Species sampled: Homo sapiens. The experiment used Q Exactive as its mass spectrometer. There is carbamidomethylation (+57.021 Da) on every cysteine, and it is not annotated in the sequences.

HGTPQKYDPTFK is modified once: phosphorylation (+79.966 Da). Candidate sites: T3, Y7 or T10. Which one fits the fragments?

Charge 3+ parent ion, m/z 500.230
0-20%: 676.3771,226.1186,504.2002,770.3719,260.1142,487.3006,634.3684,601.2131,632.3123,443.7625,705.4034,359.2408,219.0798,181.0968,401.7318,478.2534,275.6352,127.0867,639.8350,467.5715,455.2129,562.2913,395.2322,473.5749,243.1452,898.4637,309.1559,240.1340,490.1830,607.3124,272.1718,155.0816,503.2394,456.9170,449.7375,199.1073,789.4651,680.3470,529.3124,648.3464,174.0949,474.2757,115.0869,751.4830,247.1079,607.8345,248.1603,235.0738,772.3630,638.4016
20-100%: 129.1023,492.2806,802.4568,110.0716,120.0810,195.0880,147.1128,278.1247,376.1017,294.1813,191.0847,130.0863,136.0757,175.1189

The modification is placed on T3, which gives HGT(ph)PQKYDPTFK. The observation of b3 at 376.1017, b5 at 601.2131 and y6 at 770.3719 is consistent with T3 and inconsistent with Y7. With the modification on T3 there is a fit to b3 at 376.1017, y4 at 492.2806 and y6 at 770.3719; with it on T10 there is not.

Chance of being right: 99%
Interpreted peaks:
- 110.07: imm. H
- 120.08: imm. F
- 129.10: y1-H2O
- 130.09: y1-NH3
- 136.08: imm. Y
- 147.11: y1
- 181.10: PT-H2O internal
- 195.09: b2
- 199.11: PT internal
- 226.12: PQ internal
- 278.12: b3-H3PO4
- 294.18: y2
- 376.10: b3
- 395.23: y3
- 449.74: y7²⁺
- 455.21: b8-H3PO4²⁺
- 467.57: precursor-H3PO4³⁺
- 474.28: y4-H2O
- 492.28: y4
- 503.24: b5-H3PO4
- 504.20: b8²⁺
- 562.29: y9²⁺
- 601.21: b5
- 607.31: y5
- 632.31: PQKYD internal
- 770.37: y6
- 898.46: y7